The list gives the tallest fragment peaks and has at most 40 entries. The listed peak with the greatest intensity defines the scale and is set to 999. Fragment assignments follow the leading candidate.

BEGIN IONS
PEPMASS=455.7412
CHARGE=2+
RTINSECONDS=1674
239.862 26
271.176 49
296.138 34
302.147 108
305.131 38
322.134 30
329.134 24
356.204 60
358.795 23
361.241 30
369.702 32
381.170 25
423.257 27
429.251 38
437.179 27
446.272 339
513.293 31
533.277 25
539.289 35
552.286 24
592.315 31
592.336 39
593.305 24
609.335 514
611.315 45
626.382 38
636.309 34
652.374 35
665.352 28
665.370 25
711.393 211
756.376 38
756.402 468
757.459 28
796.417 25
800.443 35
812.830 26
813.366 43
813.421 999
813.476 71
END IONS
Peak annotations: 446.27: y4; 609.34: y5 +Y; 756.40: y6 +F; 813.42: y7 +G; 302.15: b3 +PGF; 271.18: y2-17; 429.25: y4-17; 592.32: y5-17; 369.70: y6-18^2
Best match: PGFYSAIR (99%)
Theoretical neutral mass: 909.4709 Da | Precursor mass error: -3.3 ppm | Explained intensity: 68% | From protein: Adenosylhomocysteinase (ahcY, Q9ABH0) | Location: 173-180 | Precursor neutral mass: 909.468 Da

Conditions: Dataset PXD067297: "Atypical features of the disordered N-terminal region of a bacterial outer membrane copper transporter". Sample source (organism): Caulobacter vibrioides NA1000. Sample details: strain: NA1000; medium: PYE. Protease used: trypsin. Spectrometer: timsTOF Pro.